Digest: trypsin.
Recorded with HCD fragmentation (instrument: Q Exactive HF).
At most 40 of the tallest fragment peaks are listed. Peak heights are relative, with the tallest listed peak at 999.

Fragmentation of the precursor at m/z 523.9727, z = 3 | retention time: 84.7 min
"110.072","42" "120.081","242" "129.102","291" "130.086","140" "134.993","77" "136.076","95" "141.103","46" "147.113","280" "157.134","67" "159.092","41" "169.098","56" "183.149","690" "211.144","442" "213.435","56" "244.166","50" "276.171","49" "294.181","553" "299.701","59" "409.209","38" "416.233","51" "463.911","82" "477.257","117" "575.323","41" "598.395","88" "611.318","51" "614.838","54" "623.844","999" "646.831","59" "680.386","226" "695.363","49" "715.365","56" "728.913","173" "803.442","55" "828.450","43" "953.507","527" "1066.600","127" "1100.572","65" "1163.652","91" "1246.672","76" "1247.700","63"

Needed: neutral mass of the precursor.
1568.896 Da, found by subtracting 1.00728 from the m/z and multiplying the difference by 3.

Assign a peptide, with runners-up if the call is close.
  LPLPAERVTLADFK, probability 0.99

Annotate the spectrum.
147.113 -> y1+, 294.181 -> y2+, 409.209 -> y3+, 575.323 -> y10++, 1246.672 -> y11+, 623.844 -> y11++, 416.233 -> y11+++, 680.386 -> y12++, 728.913 -> y13++, 211.144 -> b2+, 129.102 -> y1-H2O+, 130.086 -> y1-NH3+, 276.171 -> y2-H2O+, 614.838 -> y11-H2O++, 183.149 -> a2+, 141.103 -> int(PA-CO), 169.098 -> int(PA), 120.081 -> imm F